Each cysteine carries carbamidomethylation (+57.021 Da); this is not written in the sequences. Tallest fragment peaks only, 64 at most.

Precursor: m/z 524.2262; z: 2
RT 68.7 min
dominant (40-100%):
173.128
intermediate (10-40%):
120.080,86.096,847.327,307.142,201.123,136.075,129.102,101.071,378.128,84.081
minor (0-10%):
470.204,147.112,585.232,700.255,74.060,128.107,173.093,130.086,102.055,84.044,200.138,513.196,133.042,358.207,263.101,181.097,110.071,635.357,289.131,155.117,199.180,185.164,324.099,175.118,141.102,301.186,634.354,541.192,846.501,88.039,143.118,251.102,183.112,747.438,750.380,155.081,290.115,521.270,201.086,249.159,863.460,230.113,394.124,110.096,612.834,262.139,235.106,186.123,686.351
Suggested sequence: TVFDDYCK
Conf.: confident, 99%
PTMs: only the fixed ones; Formula: C46H66N10O16S; Bond coverage: 6 of 7; From protein: K16330 (MEDL_6946, A0A8S3QAM9); Measured neutral mass: 1046.438 Da
Identified fragments: y1+ at 147.11; y2+ at 307.14; y3+ at 470.20; y4+ at 585.23; y5+ at 700.26; y6+ at 847.33; b2+ at 201.12; y1-H2O+ at 129.10; y1-NH3+ at 130.09; y2-H2O+ at 289.13; y2-NH3+ at 290.12; b2-H2O+ at 183.11; a1+ at 74.06; a2+ at 173.13; int FD-CO at 235.11; int FD at 263.10; int YC at 324.10; int FDD at 378.13; int DDY at 394.12; int FDDY at 541.19; imm(K-NH3) at 84.08; imm(D) at 88.04; imm(F) at 120.08; imm(C(cam)) at 133.04; imm(Y) at 136.08

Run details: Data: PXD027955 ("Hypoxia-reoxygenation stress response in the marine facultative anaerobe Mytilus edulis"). The sample under study is from Mytilus edulis. The study tests how isolated mitochondria of the blue mussel respond to acute hypoxia-reoxygenation stress (10 min anoxia then 15 min reoxygenation) compared with normoxic controls. Enriched mitochondrial phosphoproteins were analysed by label-free LC-MS/MS in five biological replicates per condition. Sample conditions: material: digestive gland mitochondria; extract: phosphoprotein enrichment; treatment: normoxic control. Protease used: trypsin. Measured on Q Exactive.